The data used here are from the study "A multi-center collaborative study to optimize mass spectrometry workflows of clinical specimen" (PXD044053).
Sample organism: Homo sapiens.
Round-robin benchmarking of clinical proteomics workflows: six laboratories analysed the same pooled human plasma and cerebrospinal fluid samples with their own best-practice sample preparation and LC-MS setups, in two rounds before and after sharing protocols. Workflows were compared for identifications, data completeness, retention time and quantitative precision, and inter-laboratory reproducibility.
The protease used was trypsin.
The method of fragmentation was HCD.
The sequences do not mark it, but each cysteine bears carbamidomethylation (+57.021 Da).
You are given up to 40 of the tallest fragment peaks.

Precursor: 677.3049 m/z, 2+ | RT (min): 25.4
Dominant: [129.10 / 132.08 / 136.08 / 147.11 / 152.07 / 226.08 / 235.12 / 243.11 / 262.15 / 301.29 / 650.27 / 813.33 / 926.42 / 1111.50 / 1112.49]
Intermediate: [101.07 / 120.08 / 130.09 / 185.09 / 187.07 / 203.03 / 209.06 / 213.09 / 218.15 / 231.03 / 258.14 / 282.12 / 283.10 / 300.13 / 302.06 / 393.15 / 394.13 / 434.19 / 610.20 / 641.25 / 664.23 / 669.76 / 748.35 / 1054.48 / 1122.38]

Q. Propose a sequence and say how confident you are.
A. NQGQLYSEGDSR - high, 99%

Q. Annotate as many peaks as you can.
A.
262.15,y2
1111.50,y10
243.11,b2
813.33,y7
136.08,Y immonium
650.27,y6
926.42,y8
226.08,b2-NH3
300.13,b3
101.07,Q immonium
1054.48,y9
282.12,b3-H2O
283.10,b3-NH3
187.07,int. EG

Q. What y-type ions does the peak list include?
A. y2, y6, y7, y8, y9 and y10.

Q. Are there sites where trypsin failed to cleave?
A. No site was missed.

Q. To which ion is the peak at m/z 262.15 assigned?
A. m/z 262.15 corresponds to y2, i.e. the last 2 residues (SR), charge 1+.

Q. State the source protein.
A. Extracellular matrix protein 2 (ECM2, O94769), residues 235 to 246.